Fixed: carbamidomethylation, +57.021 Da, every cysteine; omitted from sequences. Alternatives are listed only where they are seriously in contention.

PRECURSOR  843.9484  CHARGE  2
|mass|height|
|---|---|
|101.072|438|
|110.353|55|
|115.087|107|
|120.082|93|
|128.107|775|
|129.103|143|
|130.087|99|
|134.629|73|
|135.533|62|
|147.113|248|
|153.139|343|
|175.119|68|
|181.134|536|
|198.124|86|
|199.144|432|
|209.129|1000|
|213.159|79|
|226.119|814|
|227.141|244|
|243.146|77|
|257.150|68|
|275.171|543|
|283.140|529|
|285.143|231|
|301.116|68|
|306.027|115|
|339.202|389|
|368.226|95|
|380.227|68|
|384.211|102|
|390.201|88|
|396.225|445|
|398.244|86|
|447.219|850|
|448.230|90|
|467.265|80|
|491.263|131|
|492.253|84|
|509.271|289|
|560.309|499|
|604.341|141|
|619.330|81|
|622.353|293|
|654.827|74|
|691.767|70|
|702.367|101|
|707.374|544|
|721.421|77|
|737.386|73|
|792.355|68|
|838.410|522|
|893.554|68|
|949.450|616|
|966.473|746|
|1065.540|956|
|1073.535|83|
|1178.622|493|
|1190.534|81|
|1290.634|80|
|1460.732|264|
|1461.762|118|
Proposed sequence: (ac)-LAGPQLVQMFIGDGAK, 0.55
Assigned peaks: 101.072 Imm-Q; 120.082 Imm-F; 128.107 a1; 129.103 y1-H2O; 130.087 y1-NH3; 147.113 y1; 198.124 PQ-CO internal; 199.144 a2; 209.129 b2-H2O; 213.159 LV internal; 226.119 PQ internal; 227.141 b2; 275.171 y3; 283.140 GPQ internal; 301.116 GDGA internal; 339.202 PQL internal; 390.201 y4; 396.225 GPQL internal; 447.219 y5; 491.263 b5-H2O; 492.253 b5-NH3; 509.271 b5; 560.309 y6; 604.341 b6-H2O; 622.353 b6; 702.367 y13 2+; 707.374 y7; 721.421 b7; 838.410 y8; 949.450 y9-NH3; 966.473 y9; 1065.540 y10; 1178.622 y11; 1460.732 y14

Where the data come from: Sample source (organism): Homo sapiens. Sample conditions: run type: fraction series; material: kidney cortex biopsy, pooled; fraction: gel slice 14. For digestion, trypsin was used. Acquisition instrument: Q Exactive HF.